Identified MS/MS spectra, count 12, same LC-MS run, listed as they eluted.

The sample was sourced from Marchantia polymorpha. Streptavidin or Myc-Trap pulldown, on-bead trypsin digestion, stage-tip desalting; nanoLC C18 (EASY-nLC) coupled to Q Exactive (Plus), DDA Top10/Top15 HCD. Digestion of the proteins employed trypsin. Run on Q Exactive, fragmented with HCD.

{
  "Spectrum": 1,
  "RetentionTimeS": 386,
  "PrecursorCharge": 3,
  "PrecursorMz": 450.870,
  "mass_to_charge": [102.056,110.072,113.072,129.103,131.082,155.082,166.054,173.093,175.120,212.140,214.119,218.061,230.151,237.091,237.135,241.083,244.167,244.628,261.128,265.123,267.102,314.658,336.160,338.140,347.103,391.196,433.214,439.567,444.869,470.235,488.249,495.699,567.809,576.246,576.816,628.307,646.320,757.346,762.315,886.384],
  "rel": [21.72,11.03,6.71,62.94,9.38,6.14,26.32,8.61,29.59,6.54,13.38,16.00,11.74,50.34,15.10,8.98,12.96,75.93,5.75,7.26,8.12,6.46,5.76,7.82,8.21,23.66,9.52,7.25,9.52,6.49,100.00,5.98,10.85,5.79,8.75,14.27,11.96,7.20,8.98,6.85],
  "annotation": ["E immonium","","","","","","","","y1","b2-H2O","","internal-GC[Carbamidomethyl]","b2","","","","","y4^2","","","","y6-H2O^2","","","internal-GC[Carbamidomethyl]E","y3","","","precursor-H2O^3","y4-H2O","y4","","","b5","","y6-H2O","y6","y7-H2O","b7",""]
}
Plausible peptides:
* TKGC[Carbamidomethyl]EEGTPTDR | 0.99

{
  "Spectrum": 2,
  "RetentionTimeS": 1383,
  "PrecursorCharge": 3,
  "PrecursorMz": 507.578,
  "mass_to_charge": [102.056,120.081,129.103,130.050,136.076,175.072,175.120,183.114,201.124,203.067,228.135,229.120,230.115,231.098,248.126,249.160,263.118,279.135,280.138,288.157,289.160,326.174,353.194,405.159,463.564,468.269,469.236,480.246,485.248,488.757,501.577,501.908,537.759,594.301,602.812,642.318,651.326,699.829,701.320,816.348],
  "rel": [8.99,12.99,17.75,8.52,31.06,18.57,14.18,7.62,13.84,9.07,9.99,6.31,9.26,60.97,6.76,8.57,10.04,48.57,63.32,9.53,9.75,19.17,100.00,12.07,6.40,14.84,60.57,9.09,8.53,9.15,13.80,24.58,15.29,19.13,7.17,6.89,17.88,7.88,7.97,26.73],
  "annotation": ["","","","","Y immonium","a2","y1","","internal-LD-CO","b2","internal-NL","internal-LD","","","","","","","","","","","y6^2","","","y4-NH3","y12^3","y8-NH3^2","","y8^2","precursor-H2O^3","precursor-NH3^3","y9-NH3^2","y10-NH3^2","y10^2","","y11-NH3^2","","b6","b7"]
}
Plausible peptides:
* DSNLDRDGYGRPR | 0.99

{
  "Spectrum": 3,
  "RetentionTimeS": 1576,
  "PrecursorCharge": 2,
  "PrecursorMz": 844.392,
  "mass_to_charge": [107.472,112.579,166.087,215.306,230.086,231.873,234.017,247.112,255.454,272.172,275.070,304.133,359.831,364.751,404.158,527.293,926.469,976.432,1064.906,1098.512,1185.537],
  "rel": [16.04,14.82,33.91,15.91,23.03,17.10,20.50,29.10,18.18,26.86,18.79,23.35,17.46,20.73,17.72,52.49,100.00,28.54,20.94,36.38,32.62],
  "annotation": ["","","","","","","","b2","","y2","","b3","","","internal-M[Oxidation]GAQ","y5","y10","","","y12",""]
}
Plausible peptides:
* VM[Oxidation]GAQSGDPSSGAPGTPR | 0.90

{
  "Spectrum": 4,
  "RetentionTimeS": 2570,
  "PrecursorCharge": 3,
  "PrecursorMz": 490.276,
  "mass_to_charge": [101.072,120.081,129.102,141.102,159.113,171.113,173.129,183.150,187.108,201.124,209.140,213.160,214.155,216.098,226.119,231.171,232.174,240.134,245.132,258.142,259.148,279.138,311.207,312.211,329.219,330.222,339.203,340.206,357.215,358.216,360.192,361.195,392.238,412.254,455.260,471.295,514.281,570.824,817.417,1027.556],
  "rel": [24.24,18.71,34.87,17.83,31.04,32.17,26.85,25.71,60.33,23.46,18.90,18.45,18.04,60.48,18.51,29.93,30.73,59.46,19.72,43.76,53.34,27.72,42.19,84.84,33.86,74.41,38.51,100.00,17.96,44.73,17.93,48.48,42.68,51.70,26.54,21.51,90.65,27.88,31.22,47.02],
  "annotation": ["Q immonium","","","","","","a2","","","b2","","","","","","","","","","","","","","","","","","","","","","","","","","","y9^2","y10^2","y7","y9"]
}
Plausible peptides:
* ISQLPLAEGKQER | 0.90
From protein: Adenosine kinase (AXG93_48s1130, A0A176VX86) | Position in protein: 252-264

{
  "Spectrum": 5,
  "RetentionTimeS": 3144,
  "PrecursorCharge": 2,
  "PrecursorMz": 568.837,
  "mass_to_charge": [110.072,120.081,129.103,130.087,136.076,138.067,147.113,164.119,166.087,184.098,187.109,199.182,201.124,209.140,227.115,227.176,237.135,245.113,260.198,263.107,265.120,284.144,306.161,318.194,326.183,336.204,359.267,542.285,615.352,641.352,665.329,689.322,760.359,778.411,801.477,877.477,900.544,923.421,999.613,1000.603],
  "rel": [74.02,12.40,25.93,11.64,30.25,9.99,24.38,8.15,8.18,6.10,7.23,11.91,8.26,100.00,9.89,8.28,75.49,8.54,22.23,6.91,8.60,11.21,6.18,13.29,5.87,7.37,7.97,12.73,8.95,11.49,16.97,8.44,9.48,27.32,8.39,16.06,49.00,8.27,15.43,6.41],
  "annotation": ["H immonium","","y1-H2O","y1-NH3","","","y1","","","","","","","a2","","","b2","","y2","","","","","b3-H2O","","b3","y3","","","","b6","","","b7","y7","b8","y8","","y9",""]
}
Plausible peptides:
* HVVEAELVLK | 0.99
From protein: Kinesin motor domain-containing protein (AXG93_4413s1040, A0A176W369) | Position in protein: 640-649

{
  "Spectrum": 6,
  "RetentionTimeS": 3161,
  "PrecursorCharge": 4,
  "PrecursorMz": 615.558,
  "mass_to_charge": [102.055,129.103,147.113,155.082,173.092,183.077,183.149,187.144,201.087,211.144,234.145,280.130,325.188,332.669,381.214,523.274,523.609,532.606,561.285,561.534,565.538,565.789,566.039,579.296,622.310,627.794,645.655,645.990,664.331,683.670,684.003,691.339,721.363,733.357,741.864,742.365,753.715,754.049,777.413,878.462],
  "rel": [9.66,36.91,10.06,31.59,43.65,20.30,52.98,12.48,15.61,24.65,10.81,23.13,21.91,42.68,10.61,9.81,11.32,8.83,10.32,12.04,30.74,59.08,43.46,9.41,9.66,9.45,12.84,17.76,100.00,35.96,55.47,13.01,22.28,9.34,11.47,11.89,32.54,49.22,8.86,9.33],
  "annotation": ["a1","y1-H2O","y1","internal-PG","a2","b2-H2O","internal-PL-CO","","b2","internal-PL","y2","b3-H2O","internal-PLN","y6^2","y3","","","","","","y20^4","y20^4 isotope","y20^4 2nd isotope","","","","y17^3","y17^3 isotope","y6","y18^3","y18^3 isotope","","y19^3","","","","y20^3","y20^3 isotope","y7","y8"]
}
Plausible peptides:
* EAPLNAEQREEGEKTIPGEFSK | 0.90

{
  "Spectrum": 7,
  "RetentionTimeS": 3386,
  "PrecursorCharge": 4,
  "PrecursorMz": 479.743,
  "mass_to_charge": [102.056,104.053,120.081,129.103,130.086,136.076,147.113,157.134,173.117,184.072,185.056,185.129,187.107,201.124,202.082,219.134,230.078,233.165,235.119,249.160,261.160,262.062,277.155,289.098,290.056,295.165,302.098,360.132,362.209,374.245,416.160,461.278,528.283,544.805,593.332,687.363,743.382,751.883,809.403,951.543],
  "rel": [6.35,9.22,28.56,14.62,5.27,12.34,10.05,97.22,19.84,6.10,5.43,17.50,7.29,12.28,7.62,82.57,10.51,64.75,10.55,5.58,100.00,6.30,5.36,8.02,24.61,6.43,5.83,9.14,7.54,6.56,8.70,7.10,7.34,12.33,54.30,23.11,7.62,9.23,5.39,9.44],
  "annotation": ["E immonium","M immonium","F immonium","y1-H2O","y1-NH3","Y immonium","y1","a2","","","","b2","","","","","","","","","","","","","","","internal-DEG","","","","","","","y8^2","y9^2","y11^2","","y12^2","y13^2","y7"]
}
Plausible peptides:
* AINDEGMPHYQRPFIK | 0.99
From protein: Uncharacterized protein (Mp_5g00390, A0AAF6BDF6) | Position in protein: 318-333

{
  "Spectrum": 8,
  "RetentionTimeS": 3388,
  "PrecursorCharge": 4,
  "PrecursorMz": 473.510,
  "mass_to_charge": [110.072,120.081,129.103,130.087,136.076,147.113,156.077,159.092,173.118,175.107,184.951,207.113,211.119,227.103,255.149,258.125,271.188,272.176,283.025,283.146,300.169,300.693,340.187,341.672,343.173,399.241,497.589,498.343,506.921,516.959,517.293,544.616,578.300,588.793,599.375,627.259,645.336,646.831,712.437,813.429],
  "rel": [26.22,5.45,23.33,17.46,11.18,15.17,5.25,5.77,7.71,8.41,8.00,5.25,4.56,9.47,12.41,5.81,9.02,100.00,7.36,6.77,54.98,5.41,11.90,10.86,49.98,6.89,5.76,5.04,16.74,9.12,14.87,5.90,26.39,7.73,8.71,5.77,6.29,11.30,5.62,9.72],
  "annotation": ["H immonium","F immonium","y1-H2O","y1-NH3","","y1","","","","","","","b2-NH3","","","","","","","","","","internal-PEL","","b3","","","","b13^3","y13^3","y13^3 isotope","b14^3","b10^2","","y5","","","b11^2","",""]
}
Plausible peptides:
* ARDPPRVTFDHPELIK | 0.90

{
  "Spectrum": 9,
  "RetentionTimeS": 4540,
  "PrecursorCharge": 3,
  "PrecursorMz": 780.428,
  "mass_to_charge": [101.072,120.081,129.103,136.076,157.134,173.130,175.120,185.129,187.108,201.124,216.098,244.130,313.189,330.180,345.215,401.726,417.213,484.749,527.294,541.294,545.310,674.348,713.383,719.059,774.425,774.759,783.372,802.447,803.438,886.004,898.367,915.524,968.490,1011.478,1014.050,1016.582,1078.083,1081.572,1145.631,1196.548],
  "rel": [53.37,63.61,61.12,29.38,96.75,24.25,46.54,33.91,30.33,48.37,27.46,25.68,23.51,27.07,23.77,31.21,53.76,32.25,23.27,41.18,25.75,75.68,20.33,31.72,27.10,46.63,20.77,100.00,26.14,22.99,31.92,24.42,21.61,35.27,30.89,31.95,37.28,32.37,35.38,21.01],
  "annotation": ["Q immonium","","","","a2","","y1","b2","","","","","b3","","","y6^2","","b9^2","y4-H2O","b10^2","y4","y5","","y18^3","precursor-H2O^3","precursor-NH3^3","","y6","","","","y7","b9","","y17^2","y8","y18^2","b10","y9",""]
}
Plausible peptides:
* AIQEQGRGQIIETIKEIQER | 0.99

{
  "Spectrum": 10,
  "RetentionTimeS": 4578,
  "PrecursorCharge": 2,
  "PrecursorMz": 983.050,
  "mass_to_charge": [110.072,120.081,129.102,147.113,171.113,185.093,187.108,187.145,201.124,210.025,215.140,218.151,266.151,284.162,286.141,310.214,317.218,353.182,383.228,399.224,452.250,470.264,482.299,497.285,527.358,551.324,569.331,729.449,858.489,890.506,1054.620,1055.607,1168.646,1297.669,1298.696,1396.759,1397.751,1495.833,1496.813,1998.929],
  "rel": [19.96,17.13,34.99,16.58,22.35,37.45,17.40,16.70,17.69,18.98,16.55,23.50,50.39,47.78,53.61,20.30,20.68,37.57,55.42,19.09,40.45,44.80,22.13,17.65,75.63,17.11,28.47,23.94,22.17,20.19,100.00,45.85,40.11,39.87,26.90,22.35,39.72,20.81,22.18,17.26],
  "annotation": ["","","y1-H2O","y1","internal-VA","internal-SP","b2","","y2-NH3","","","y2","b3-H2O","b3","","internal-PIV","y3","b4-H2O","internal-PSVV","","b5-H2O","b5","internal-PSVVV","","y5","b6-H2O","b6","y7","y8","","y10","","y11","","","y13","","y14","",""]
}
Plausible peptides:
* VSPSVVVENPVETTPIVAK | 0.99

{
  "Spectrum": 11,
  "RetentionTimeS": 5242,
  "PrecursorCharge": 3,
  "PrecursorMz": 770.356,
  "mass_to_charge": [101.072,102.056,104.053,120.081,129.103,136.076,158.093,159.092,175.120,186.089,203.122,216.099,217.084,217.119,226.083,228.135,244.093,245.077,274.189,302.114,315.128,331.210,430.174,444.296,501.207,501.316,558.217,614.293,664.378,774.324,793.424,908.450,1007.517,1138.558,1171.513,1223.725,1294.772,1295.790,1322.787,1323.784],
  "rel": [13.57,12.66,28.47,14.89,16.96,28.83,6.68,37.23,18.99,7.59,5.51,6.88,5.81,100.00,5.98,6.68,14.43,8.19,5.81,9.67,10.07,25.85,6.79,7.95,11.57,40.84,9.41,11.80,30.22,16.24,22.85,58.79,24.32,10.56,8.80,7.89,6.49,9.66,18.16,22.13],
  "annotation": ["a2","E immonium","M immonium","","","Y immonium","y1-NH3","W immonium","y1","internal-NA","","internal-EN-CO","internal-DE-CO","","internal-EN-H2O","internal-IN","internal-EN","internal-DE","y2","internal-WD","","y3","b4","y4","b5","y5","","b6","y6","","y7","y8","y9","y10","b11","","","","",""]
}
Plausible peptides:
* GAWDAINAENEMVDEYGIGVR | 0.98
From protein: Coatomer subunit gamma (AXG93_2839s1150, A0A176VDS9) | Position in protein: 787-807

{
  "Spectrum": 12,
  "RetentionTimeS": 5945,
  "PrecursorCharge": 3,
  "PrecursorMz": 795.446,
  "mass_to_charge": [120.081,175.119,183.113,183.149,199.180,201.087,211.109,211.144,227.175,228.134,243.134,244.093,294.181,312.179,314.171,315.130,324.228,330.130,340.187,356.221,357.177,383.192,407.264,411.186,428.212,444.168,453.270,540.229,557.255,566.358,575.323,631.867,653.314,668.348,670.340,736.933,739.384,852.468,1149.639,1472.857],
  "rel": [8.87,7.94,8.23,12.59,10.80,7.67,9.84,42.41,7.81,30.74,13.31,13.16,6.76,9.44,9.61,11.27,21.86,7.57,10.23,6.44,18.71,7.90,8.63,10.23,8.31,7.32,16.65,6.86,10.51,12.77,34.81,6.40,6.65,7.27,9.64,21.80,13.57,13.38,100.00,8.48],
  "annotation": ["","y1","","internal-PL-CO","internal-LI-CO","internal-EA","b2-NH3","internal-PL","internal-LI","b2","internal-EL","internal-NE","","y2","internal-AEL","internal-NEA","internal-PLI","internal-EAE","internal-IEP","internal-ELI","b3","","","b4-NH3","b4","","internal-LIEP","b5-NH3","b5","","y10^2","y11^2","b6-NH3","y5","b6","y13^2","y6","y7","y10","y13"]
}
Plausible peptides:
* LNEAELIEPLIPSILANLEHR | 0.99
From protein: Coatomer subunit beta (AXG93_369s1130, A0A176VSJ2) | Position in protein: 123-143